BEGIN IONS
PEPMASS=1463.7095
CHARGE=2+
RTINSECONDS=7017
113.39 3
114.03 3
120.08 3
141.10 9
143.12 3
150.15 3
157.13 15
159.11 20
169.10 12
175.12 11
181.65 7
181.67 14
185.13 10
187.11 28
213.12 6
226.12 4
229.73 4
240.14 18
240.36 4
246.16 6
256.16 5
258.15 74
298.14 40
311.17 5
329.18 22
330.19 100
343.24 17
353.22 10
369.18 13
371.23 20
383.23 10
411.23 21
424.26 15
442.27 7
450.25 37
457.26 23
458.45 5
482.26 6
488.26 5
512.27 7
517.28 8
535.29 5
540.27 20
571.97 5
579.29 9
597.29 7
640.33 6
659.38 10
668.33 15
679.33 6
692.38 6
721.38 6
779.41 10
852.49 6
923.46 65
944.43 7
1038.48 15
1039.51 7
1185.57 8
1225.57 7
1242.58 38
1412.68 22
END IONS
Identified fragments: 175.12 y1, 246.16 y2, 450.25 y4, 579.29 y5, 692.38 y6, 779.41 y7, 923.46 y9, 1038.48 y10, 1185.57 y11, 1242.58 y12, 1412.68 y14, 187.11 b2, 258.15 b3, 371.23 b4, 442.27 b5, 852.49 b9, 169.10 b2-H2O, 240.14 b3-H2O, 353.22 b4-H2O, 424.26 b5-H2O, 721.38 b8-H2O, 159.11 a2, 343.24 a4, 157.13 int(AI-CO), 185.13 int(AI), 256.16 int(AIA), 298.14 int(PAE), 369.18 int(APAE), 411.23 int(PAEL), 540.27 int(PAELE), 597.29 int(PAELEG), 120.08 immonium F
Best match: SVAIAPAELEGAFEEGIGFDGSSIEGFAR
Confidence: 99%
Calculated monoisotopic mass: 2925.4032 Da | Protein: Glutamine synthetase (glnA2, P9WN37) | Residues: 33-61

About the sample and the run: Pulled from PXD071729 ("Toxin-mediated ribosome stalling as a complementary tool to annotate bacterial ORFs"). Organism: Mycobacterium tuberculosis H37Rv. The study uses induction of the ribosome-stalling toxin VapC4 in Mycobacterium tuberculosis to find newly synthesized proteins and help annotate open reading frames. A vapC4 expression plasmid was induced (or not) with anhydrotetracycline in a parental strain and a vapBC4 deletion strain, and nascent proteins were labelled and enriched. The enzyme used for digestion was trypsin. Run on Orbitrap Eclipse.